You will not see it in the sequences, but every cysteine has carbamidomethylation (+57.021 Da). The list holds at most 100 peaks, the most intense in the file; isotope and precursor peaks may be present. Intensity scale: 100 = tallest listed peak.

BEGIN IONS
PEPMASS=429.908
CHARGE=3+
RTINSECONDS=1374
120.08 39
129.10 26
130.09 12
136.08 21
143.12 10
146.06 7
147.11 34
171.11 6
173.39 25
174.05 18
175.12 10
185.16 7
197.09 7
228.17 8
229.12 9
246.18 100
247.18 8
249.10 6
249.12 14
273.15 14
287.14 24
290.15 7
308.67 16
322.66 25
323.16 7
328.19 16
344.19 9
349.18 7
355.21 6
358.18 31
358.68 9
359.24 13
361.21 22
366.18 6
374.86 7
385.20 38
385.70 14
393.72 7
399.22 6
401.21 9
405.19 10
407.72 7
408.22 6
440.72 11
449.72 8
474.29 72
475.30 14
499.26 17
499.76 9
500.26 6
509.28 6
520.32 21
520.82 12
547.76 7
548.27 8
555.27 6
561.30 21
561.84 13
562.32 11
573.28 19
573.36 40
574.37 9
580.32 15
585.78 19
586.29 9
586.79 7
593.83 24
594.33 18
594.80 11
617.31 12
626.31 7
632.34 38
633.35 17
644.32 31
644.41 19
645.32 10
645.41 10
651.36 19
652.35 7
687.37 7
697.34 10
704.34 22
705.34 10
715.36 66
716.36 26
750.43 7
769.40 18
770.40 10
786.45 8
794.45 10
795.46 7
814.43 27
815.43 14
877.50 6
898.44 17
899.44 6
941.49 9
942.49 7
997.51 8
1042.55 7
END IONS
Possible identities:
#1 TM(ox)RPAAAVLDVK - confident
PTMs: oxidation on M2; Molecular formula: C55H98N16O17S; Monoisotopic mass: 1286.7017 Da; Intensity explained: 55%; Bond coverage: 10 of 11; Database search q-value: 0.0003; Protein: Putative transcriptional regulatory protein pdtaR (pdtaR, A0A0D8FS13); Position in protein: 45-56; Protein's organism: Ferrimicrobium acidiphilum; Measured neutral mass: 1286.702 Da; Residues the ladder does not order: P4-A5
Fragment matches: 246.18 -> y2, 474.29 -> y4, 715.36 -> b7, 573.36 -> y5, 147.11 -> y1, 358.18 -> b7++, 644.32 -> b6, 814.43 -> b8, 129.10 -> y1-H2O, 716.36 -> b7 M+1, 322.66 -> b6++, 287.14 -> b5++, 593.83 -> y11++, 361.21 -> y3, 520.32 -> y10++, 651.36 -> b7-CH4SO, 573.28 -> b5, 328.19 -> internal VLD, 580.32 -> b6-CH4SO, 475.30 -> y4 M+1, 815.43 -> b8 M+1, 561.84 -> y11-CH4SO++, 130.09 -> y1-NH3, 520.82 -> y10++ M+1, 405.19 -> b3, 645.32 -> b6 M+1, 697.34 -> b7-H2O, 143.12 -> internal AV-CO, 574.37 -> y5 M+1, 358.68 -> b7++ M+1, 344.19 -> y3-NH3, 229.12 -> internal LD, 228.17 -> y2-H2O, 247.18 -> y2 M+1, 626.31 -> b6-H2O, 687.37 -> a7, 1042.55 -> b10, 407.72 -> b8++, 323.16 -> b6++ M+1, 349.18 -> b7-H2O++, 408.22 -> b8++ M+1, 171.11 -> internal AV, 509.28 -> b5-CH4SO, 399.22 -> internal AVLD, 555.27 -> b5-H2O

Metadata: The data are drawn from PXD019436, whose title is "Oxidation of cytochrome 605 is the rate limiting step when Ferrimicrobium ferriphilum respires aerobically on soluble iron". The specimen is from Ferrimicrobium acidiphilum DSM 19497. Recorded for this sample: run type: fraction series; strain: DSM 19497; material: cells; fraction: basic reverse phase fraction 07. Protein digestion was performed with trypsin. The peptide ions were fragmented by HCD; the mass spectrometer was Orbitrap Fusion.